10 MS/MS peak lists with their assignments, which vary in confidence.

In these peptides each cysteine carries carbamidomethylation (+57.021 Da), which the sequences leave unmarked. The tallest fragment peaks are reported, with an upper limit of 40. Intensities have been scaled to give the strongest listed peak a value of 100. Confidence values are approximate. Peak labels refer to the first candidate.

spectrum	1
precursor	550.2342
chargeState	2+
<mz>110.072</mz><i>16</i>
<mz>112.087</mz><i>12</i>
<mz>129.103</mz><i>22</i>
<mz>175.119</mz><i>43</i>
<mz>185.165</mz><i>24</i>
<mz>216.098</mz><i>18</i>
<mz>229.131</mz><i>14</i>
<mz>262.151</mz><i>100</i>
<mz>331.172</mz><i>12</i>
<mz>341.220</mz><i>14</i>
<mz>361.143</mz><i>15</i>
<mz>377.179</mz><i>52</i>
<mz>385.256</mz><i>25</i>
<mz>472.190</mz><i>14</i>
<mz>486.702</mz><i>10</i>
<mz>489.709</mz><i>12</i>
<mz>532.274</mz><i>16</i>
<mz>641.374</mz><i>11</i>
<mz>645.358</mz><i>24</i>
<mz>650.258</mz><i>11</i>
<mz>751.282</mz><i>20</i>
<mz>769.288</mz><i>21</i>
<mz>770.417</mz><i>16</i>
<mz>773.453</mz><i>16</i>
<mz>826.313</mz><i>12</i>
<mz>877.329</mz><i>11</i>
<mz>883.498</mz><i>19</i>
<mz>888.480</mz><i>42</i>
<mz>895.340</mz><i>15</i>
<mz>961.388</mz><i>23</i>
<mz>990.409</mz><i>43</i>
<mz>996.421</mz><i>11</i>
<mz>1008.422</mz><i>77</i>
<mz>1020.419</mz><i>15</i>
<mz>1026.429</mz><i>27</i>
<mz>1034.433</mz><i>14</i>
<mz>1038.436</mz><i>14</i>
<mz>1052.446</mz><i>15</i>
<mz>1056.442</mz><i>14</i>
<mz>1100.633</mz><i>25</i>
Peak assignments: -
Candidate sequences: no peptide assigned
Observed mass: 1098.454 Da

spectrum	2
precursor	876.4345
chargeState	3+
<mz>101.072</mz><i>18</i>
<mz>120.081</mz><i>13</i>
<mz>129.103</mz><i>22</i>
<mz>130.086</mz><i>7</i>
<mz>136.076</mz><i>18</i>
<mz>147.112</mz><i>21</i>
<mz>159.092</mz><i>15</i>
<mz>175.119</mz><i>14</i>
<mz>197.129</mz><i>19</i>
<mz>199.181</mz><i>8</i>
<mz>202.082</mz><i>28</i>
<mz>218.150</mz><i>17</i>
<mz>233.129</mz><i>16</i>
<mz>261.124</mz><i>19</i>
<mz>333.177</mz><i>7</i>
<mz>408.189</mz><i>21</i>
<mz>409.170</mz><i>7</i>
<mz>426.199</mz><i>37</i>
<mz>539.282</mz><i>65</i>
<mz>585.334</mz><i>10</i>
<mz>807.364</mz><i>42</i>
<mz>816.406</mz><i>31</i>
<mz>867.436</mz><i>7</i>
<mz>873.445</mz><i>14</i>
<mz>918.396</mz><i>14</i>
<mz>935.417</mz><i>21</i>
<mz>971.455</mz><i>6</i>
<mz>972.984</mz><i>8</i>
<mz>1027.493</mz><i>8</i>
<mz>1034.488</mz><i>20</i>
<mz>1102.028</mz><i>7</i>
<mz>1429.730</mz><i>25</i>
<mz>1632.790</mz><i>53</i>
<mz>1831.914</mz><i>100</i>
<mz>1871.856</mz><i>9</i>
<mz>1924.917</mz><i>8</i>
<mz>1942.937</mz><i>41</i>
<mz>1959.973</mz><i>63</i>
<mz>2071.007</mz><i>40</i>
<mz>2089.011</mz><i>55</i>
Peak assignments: -
Candidate sequences: none found
Observed mass: 2626.282 Da

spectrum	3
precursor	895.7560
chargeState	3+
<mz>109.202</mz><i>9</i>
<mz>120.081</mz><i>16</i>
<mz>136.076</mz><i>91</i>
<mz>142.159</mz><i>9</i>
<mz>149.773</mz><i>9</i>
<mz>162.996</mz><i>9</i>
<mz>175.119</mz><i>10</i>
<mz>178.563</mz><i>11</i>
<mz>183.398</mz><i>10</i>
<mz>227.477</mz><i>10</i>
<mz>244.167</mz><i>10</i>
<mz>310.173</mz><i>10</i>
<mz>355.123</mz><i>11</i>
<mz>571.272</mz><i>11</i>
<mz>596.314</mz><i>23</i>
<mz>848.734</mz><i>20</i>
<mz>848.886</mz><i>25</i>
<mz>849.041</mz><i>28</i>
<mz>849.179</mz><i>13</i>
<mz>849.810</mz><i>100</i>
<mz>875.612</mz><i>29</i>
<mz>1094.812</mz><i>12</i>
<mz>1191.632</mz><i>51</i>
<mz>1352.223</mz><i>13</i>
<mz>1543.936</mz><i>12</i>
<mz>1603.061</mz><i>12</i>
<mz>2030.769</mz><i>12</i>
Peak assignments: -
Candidate sequences: unassigned
Observed mass: 2684.246 Da

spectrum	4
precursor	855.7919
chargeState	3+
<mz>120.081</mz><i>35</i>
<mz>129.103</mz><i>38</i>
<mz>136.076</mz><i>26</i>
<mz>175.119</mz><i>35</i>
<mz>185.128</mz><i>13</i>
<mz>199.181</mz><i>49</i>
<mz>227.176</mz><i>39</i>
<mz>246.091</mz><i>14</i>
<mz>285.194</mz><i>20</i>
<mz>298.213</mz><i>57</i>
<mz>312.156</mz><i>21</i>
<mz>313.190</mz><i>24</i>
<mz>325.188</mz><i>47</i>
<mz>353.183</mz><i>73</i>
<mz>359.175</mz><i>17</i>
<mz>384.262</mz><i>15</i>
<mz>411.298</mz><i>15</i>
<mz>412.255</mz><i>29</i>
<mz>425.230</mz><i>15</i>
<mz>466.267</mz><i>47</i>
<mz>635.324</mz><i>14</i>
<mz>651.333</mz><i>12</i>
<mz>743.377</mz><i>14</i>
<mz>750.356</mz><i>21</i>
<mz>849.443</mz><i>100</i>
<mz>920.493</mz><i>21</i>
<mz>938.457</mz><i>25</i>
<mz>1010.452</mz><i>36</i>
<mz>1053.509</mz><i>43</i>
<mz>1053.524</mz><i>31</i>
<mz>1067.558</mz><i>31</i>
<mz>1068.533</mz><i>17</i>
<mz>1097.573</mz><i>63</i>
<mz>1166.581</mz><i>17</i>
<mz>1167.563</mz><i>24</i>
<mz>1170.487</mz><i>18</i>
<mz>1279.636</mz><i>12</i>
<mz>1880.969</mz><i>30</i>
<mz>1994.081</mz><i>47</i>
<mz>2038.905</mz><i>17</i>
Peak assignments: -
Candidate sequences: unassigned
Observed mass: 2564.354 Da

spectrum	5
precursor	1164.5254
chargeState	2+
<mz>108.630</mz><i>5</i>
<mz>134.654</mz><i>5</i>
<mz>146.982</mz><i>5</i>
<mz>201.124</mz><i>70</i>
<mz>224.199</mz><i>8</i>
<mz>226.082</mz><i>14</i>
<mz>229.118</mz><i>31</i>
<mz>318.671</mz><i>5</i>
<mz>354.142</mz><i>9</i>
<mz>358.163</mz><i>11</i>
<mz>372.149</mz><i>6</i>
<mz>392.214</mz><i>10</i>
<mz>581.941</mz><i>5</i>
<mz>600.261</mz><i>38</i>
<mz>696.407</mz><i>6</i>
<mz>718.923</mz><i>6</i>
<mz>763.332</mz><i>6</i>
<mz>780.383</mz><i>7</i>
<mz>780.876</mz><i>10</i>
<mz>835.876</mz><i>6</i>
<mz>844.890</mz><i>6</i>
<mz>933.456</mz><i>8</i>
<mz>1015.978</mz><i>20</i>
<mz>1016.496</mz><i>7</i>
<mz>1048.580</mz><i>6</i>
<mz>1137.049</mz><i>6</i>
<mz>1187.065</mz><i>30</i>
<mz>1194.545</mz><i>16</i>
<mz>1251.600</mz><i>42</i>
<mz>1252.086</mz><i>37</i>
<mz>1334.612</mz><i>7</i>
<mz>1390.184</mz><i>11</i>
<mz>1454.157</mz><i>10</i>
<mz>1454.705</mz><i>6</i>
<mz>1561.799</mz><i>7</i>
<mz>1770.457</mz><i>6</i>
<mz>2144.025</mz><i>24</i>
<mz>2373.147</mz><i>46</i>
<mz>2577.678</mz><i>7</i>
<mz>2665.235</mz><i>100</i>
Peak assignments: -
Candidate sequences: not identified
Observed mass: 2327.036 Da

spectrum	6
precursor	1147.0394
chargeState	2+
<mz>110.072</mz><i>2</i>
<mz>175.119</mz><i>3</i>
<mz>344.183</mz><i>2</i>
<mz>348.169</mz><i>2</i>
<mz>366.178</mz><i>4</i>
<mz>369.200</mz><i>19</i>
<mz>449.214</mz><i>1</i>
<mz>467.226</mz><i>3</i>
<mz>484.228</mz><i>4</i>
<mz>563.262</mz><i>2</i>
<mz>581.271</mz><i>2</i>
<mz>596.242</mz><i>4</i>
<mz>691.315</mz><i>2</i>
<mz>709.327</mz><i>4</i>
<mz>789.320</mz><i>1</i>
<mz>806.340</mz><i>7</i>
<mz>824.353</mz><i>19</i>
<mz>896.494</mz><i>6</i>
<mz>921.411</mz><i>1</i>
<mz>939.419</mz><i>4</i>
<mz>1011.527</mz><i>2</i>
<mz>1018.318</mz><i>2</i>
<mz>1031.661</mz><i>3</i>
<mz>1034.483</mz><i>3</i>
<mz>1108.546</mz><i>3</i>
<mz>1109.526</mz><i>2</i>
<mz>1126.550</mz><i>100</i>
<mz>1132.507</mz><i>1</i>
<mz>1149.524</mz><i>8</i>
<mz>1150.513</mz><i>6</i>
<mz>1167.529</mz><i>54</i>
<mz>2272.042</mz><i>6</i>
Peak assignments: -
Candidate sequences: no reliable match
Observed mass: 2292.064 Da

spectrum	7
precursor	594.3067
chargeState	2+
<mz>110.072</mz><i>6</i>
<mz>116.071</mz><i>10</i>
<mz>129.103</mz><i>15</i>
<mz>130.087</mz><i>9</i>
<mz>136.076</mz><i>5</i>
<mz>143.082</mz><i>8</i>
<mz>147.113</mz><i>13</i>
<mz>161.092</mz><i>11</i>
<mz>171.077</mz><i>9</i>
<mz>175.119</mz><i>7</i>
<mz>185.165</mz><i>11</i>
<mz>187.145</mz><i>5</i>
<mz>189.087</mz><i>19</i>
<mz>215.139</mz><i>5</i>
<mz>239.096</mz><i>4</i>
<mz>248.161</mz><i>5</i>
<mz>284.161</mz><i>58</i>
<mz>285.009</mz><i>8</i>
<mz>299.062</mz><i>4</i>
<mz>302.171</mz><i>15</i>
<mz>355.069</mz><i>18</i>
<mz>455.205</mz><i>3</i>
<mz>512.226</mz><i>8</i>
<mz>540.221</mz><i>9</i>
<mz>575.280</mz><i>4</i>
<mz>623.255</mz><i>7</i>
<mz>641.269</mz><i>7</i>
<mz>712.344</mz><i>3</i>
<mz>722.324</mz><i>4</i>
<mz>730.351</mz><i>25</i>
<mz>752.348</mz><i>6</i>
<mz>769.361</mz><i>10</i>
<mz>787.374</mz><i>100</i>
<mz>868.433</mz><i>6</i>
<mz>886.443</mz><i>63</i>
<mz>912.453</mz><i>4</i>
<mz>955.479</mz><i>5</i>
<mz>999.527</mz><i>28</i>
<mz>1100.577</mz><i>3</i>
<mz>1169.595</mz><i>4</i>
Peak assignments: -
Candidate sequences: no confident match
Observed mass: 1186.599 Da

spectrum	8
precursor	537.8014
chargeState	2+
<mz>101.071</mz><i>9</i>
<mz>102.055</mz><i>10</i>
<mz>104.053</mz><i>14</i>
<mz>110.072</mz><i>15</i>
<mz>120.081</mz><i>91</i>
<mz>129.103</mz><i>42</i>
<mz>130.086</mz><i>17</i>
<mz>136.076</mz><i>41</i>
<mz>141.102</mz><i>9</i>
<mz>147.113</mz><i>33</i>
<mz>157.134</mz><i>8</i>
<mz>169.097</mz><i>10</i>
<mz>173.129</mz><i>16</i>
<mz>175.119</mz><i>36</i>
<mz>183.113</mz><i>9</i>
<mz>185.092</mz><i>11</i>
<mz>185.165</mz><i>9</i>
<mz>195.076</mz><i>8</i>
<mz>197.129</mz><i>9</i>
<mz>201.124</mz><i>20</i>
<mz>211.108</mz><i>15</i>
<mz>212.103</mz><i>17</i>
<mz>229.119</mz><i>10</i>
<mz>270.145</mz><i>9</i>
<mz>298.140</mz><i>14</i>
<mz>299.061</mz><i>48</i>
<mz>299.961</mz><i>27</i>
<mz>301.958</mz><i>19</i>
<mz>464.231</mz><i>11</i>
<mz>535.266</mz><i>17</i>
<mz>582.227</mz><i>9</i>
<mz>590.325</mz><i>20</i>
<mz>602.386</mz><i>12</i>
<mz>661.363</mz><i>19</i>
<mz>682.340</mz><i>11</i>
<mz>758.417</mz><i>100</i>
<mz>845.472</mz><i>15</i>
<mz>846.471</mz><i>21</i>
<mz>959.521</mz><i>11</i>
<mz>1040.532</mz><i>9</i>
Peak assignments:
147.113 → y1
602.386 → y6
212.103 → b2
129.103 → y1-H2O
130.086 → y1-NH3
845.472 → y8-H2O
846.471 → y8-NH3
195.076 → b2-NH3
120.081 → Imm-F
Candidate sequences:
1) NPNFAATLVK [fair]
Observed mass: 1073.588 Da

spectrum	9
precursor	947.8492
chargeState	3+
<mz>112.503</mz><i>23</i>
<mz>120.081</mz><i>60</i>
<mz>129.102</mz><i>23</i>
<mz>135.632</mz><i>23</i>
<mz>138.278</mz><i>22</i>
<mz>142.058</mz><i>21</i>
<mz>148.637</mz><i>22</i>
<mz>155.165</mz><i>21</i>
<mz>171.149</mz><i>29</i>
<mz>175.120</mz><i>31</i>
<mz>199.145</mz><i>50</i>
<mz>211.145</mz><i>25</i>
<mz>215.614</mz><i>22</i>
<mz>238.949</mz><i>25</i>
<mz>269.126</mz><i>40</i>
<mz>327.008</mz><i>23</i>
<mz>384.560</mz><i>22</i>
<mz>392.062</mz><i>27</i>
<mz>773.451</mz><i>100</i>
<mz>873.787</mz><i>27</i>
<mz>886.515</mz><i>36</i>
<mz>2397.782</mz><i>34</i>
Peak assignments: -
Candidate sequences: no confident match
Observed mass: 2840.526 Da

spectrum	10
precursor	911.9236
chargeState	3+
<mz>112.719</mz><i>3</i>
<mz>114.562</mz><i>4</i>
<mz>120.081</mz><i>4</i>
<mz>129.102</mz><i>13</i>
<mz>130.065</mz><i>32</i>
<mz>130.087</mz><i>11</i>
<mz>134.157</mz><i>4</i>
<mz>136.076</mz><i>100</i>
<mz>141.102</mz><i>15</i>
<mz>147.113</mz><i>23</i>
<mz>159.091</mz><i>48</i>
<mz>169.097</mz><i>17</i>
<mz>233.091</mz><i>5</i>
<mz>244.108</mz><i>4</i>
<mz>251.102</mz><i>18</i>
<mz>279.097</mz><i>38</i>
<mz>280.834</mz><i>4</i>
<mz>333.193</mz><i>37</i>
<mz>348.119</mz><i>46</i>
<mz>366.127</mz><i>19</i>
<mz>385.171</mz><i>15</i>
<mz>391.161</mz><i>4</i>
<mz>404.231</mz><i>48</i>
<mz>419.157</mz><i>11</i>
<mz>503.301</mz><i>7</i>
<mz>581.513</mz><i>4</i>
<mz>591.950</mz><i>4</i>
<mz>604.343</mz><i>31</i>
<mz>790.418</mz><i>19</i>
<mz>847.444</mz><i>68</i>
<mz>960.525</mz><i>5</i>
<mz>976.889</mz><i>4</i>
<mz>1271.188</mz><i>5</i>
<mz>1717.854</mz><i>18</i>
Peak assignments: -
Candidate sequences: unknown
Observed mass: 2732.749 Da

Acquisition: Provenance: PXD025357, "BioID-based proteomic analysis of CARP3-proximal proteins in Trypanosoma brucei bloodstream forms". Derived from Trypanosoma brucei. The protein sample was treated with trypsin for digestion. Data acquired on Q Exactive. The peak lists were processed by MaxQuant, which moves fragments of known charge to their 1+ m/z.